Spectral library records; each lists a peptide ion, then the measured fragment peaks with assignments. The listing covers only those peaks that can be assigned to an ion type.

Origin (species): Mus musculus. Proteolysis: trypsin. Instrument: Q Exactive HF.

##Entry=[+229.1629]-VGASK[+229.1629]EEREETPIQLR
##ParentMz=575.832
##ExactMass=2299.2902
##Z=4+
Mass      Rel. Int. ion
-----------------------------
101.072   18        imm. Q
102.056   21        imm. E
112.088   15        imm. R-NH3
158.093   31        y1-NH3
175.119   83        y1
230.171   100       whole tag
301.244   18        a1
329.238   18        b1
339.203   16        internal PIQ
386.260   14        b2
416.262   18        y3
451.298   21        b5^2
457.298   28        b3
515.819   38        b6^2
525.292   19        b10^3
529.348   15        y4
558.974   24        b11^3
571.320   15        y9^2
626.400   59        y5
635.836   17        y10^2
727.447   27        y6
778.917   12        b10-NH3^2
856.492   15        y7
985.533   22        y8
Estimated probability: 99%

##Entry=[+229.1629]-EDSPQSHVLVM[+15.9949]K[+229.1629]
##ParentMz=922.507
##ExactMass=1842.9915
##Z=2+
Mass      Rel. Int. ion
-----------------------------
110.072   18        imm. H
230.170   100       whole tag
331.218   13        a1
359.213   21        b1
376.276   42        y1
459.313   58        y2-CH4SO
474.240   90        b2
496.736   9         b7-H2O^2
505.742   13        b7^2
533.277   14        a3
555.276   10        b8^2
558.382   32        y3-CH4SO
561.273   38        b3
671.466   49        y4-CH4SO
758.389   12        a5
770.535   24        y5-CH4SO
786.384   28        b5
845.420   11        a6
855.407   9         b6-H2O
873.416   32        b6
890.506   47        parent-CH4SO^2
907.594   12        y6-CH4SO
982.481   23        a7
992.465   13        b7-H2O
994.628   9         y7-CH4SO
1010.476  50        b7
1081.548  12        a8
1109.543  30        b8
1219.740  11        y9-CH4SO
1222.628  22        b9
1293.702  9         a10
1306.768  10        y10-CH4SO
1321.698  11        b10
Estimated probability: 99%

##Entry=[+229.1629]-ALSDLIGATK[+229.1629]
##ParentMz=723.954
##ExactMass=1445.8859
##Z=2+
Mass      Rel. Int. ion
-----------------------------
230.171   100       whole tag
273.213   8         a1
301.208   15        b1
376.276   28        y1
414.292   7         b2
477.325   7         y2
605.382   12        y4
616.352   29        b4
831.554   5         y6
842.523   4         b6
Estimated probability: 99%

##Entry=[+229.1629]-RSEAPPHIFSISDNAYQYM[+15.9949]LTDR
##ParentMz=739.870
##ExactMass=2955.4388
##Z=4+
Mass      Rel. Int. ion
-----------------------------
101.071   6         imm. Q
110.072   21        imm. H
120.081   9         imm. F
136.076   69        imm. Y
158.093   5         y1-NH3
175.119   36        y1
230.170   14        whole tag
290.146   5         y2
335.521   14        b7^3
337.195   11        b4^2
373.216   8         b8^3
385.722   28        b5^2
391.194   9         y3
434.248   37        b6^2
502.778   100       b7^2
559.320   30        b8^2
587.316   13        y5-CH4SO
602.348   10        b3
632.855   14        b9^2
651.315   5         y5
656.358   7         b4-NH3
667.365   21        b10-H2O^2
673.386   9         b4
676.370   12        b10^2
750.379   28        y6-CH4SO
814.378   10        y6
833.943   16        b13^2
878.439   18        y7-CH4SO
890.965   10        b14^2
942.438   5         y7
1004.549  7         b7
1041.501  12        y8-CH4SO
Estimated probability: 99%

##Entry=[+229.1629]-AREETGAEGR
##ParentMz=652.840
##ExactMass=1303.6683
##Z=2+
Mass      Rel. Int. ion
-----------------------------
112.087   26        imm. R-NH3
158.093   28        y1-NH3
175.119   54        y1
215.114   16        y2-NH3
230.171   58        whole tag
232.141   98        y2
273.213   10        a1
301.207   13        b1
457.309   9         b2
537.275   12        b8^2
569.326   11        b3-NH3
590.291   22        y6
643.834   12        parent-H2O^2
644.330   100       parent-NH3^2
698.368   15        b4-NH3
715.394   10        b4
719.334   14        y7
848.377   17        y8
856.438   22        b6-NH3
927.477   15        b7-NH3
1045.551  31        a8
1073.545  21        b8
Estimated probability: 90%